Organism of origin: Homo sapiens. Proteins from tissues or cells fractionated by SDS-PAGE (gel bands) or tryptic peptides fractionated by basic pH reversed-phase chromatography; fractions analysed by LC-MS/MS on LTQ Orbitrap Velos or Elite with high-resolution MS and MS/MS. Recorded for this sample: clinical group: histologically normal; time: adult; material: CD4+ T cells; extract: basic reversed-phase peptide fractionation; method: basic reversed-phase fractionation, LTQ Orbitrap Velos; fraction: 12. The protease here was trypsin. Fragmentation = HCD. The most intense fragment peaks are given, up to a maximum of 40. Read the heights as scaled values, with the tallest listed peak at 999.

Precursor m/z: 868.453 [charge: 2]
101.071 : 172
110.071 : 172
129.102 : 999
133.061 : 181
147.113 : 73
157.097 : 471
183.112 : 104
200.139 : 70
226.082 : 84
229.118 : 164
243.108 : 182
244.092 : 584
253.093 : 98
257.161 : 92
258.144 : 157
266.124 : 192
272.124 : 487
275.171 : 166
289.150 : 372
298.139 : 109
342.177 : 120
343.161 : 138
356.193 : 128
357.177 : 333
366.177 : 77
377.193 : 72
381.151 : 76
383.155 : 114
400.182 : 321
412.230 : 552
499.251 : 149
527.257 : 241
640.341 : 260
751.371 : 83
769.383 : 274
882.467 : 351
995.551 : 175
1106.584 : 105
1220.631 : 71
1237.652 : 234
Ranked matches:
#1 (carb)-IDQVNQLLELDHQK (confidence 99%)
Calculated mass: 1734.8901 Da
Share of listed intensity explained: 85%
Cleavages seen: 12 of 13
Residues the ladder does not order: N5-Q6
Peak assignments: 101.071 imm Q | 110.071 imm H | 129.102 a(1) | 147.113 y(1) | 157.097 b(1) | 229.118 int LD | 243.108 int NQ | 244.092 int DQ | 253.093 int DH | 257.161 y(2)-H2O | 258.144 y(2)-NH3 | 266.124 int HQ | 272.124 b(2) | 275.171 y(2) | 342.177 int QVN | 343.161 int DQV | 356.193 int NQL | 366.177 int LDH | 381.151 int DHQ | 383.155 b(3)-NH3 | 400.182 b(3) | 412.230 y(3) | 499.251 b(4) | 527.257 y(4) | 640.341 y(5) | 751.371 y(6)-H2O | 769.383 y(6) | 882.467 y(7) | 995.551 y(8) | 1106.584 y(9)-NH3 | 1220.631 y(10)-NH3 | 1237.652 y(10)